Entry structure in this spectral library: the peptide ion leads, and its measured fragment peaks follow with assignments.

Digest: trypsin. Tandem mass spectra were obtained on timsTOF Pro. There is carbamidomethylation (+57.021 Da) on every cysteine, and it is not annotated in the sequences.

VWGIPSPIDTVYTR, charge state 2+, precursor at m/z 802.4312
"199.149","68"; "214.122","54"; "226.122","95"; "243.135","80"; "258.159","127" <a2>;
"284.197","50"; "286.158","324" <b2>; "311.176","59"; "312.231","199"; "313.228","72";
"316.187","62"; "343.176","999" <b3>; "343.185","464"; "362.207","73"; "384.270","79";
"395.228","51" <int(IPSP)>; "401.201","50"; "428.264","522" <a4>; "441.214","60"; "456.208","52";
"456.255","224" <b4>; "464.208","53"; "464.759","54"; "475.286","89"; "482.757","229" <y8++>;
"515.229","51"; "526.769","53"; "538.295","71" <y4>; "546.312","65"; "546.325","124";
"554.280","69"; "567.325","85"; "573.790","88"; "573.805","52"; "574.796","296" <y10++>;
"576.306","74"; "589.282","51"; "593.292","52"; "639.347","123" <y5>; "648.379","54";
"732.414","123"; "740.364","54"; "751.326","58"; "754.375","127" <y6>; "763.756","55";
"808.375","52"; "810.360","88"; "827.404","49"; "832.478","54" <b8-H2O>; "836.458","50";
"872.243","55"; "882.398","56"; "890.554","75"; "928.503","171"; "928.531","254";
"936.482","65"; "951.445","49"; "965.520","94" <b9>; "983.505","65"; "1016.521","49";
"1057.550","50"; "1135.575","51"; "1148.595","697" <y10>; "1291.675","53"
ID confidence: 99%